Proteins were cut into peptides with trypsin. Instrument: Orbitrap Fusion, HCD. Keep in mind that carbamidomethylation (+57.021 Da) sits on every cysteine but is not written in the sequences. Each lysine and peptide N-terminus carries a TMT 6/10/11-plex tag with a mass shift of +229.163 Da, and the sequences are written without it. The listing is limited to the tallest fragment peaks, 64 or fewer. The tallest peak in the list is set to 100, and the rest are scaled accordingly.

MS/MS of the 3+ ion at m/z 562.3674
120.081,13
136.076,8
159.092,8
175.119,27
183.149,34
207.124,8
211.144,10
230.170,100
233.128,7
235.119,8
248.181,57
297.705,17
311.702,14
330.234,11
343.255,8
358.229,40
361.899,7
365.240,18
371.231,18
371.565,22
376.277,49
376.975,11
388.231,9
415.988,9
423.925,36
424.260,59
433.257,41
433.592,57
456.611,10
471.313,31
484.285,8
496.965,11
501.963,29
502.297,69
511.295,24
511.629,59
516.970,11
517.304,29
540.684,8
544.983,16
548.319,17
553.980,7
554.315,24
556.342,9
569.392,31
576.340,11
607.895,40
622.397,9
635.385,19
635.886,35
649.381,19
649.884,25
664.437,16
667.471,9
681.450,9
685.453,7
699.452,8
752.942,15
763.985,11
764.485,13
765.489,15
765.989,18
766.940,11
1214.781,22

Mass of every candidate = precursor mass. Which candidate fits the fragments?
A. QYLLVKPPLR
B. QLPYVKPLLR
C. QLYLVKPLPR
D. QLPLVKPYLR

Which one? D, QLPLVKPYLR.

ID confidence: high, 99%
Peak assignments: 136.076 Imm-Y | 175.119 y(1) | 230.170 cleaved tag | 330.234 a(1) | 358.229 b(1) | 433.257 y(3)-H2O | 471.313 b(2) | 548.319 y(4) | 569.392 b(6)++ | 607.895 y(8)++ | 664.437 y(9)++ | 681.450 b(4) | 699.452 b(8)++ | 1214.781 y(8)